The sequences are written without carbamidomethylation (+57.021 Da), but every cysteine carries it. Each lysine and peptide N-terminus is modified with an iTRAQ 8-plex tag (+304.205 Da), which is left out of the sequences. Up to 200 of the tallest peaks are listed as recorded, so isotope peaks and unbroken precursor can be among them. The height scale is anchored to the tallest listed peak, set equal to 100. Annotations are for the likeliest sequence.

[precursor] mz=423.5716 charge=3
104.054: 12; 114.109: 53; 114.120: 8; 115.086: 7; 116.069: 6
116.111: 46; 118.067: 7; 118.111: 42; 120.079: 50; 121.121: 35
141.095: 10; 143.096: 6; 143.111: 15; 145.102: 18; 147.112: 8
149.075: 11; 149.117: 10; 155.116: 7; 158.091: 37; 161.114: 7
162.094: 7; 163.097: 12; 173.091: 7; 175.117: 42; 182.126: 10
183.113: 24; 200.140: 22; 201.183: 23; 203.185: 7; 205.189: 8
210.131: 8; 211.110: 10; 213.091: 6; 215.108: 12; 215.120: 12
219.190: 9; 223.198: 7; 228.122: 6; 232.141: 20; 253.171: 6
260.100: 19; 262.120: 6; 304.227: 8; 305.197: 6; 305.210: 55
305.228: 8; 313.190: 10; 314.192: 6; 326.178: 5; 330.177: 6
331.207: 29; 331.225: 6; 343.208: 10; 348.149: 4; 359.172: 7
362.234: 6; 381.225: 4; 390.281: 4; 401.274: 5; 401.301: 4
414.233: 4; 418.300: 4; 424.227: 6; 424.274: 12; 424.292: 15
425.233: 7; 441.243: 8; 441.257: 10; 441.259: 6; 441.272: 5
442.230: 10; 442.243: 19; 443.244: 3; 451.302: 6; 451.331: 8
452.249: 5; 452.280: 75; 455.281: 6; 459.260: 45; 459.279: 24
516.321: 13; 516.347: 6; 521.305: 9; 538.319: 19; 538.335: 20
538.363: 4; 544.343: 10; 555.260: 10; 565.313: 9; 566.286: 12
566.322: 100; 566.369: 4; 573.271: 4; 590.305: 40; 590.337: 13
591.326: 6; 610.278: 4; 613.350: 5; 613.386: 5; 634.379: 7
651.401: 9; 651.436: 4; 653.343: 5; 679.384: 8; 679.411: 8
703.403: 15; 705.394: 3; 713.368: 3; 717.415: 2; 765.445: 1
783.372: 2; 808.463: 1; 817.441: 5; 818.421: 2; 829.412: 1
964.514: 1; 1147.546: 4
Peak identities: 104.054 M immonium; 114.109 reporter ion; 114.120 reporter ion; 116.111 reporter ion; 118.111 reporter ion; 121.121 reporter ion; 158.091 y1-NH3; 175.117 y1; 232.141 y2; 305.210 intact tag; 331.207 y3; 359.172 int NLM; 441.257 y4-H2O; 442.243 y4-NH3; 443.244 y4-NH3 iso1; 452.280 b1; 459.260 y4; 538.335 a2; 566.322 b2; 573.271 y5-NH3; 590.305 y5; 651.401 a3; 679.411 b3; 703.403 y6; 817.441 y7
Putative peptide: FNLMQVGR (99%)
Modifications: only the fixed ones
Elemental formula: C49[13C]7H93N16[15N]O14S
Explained intensity: 49%
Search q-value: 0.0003
Protein match: GTPase activating protein and VPS9 domains 1 (GAPVD1, A0ABI7ZY76)
Location: 339-346
Taxon: Felis catus
Precursor neutral mass: 1267.693 Da

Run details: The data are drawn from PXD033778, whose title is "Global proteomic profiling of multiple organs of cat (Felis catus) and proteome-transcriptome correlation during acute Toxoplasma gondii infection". Sample: Felis catus. The sample: time: 7 days post-infection. The protease used was trypsin. The instrument used was TripleTOF 5600.